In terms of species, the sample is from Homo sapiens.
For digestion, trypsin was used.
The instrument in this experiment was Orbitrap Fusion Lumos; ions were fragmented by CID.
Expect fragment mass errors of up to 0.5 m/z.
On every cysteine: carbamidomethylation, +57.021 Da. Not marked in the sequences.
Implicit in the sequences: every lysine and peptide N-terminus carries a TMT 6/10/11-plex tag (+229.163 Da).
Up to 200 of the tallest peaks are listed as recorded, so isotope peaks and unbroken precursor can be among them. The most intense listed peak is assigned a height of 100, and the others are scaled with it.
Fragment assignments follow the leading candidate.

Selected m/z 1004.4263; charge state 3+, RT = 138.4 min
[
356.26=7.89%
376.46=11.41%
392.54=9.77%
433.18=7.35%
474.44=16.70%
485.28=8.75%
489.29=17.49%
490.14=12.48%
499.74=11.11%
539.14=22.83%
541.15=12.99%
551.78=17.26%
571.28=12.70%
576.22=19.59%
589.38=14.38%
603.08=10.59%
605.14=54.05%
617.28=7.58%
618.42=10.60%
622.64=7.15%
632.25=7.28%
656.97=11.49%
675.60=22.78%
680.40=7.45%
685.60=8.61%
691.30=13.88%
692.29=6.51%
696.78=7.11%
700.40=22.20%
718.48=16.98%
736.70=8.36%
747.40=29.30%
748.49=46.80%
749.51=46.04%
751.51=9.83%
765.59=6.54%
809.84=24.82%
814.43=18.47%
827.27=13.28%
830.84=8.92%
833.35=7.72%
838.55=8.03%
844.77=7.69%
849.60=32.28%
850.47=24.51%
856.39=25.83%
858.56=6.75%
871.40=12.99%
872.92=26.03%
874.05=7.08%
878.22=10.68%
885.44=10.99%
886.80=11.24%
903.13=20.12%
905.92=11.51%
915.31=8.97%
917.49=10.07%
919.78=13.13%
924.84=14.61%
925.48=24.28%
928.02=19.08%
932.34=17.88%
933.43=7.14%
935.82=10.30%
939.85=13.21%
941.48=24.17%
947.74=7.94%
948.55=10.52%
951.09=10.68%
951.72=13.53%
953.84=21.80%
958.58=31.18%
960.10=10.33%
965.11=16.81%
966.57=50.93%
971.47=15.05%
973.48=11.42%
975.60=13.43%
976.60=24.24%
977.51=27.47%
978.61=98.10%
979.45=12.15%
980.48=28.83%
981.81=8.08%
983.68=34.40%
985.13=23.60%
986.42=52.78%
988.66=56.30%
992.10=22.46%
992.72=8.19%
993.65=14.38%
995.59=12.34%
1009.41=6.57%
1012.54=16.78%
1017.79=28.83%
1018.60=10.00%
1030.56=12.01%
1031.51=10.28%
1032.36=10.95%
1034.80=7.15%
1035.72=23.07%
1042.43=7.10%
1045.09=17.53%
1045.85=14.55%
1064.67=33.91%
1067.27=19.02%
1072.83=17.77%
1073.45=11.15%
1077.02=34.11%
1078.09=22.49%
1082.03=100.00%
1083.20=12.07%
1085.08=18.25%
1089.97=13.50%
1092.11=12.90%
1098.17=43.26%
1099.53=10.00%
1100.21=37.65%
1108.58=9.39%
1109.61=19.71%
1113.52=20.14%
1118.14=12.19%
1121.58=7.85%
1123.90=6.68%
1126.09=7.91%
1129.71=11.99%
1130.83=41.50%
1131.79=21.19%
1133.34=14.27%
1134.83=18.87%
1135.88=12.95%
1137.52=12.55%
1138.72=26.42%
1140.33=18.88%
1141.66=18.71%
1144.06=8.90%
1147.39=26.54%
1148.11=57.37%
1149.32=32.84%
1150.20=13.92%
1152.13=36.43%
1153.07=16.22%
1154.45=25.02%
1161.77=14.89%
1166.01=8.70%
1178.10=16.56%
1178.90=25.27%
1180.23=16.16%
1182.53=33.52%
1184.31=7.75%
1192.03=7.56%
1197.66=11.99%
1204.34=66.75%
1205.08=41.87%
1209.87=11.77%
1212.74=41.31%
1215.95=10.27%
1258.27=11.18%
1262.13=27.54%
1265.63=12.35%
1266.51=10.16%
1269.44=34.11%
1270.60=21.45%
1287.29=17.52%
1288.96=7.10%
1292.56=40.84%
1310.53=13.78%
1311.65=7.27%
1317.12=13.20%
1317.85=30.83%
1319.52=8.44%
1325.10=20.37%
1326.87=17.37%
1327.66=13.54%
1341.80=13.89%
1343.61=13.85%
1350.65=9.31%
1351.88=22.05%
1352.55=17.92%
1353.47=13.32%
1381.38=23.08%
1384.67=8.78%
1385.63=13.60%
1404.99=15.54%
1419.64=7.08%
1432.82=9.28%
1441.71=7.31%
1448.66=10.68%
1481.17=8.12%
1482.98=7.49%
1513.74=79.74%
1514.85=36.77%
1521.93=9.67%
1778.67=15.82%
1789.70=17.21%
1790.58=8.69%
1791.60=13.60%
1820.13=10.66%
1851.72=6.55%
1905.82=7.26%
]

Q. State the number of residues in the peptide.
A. 22 residues.

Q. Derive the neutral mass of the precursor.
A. 3010.257 Da; that is (m/z − 1.00728) times 3.

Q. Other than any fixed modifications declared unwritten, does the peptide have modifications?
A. No, none.

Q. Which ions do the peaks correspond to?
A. 605.14 is y5+ | 718.48 is y6+ +L | 849.60 is y7+ +M | 978.61 is y8+ +E | 1099.53 is y17++ | 589.38 is b3+ +PFD | 977.51 is b6+ +PQY | 1384.67 is b9+ +YED | 1513.74 is b10+ +E | 830.84 is b11++ +F | 1789.70 is b12+ +E | 1082.03 is b15++ +DEE | 1204.34 is b17++ +ML | 814.43 is b5+ or y13++ | 1017.79 is y16++ or b14++ | 1269.44 is y20++ or b8+ | 979.45 is y8+ M+1 | 1514.85 is b10+ M+1 | 1790.58 is b12+ M+1

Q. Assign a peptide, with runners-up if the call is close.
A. PFDPQYYEDEFEDEEMLDEEGR
Certainty: very high

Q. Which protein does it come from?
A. RNA polymerase-associated protein LEO1 (LEO1, Q8WVC0), residues 388 to 409.

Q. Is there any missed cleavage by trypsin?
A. Zero.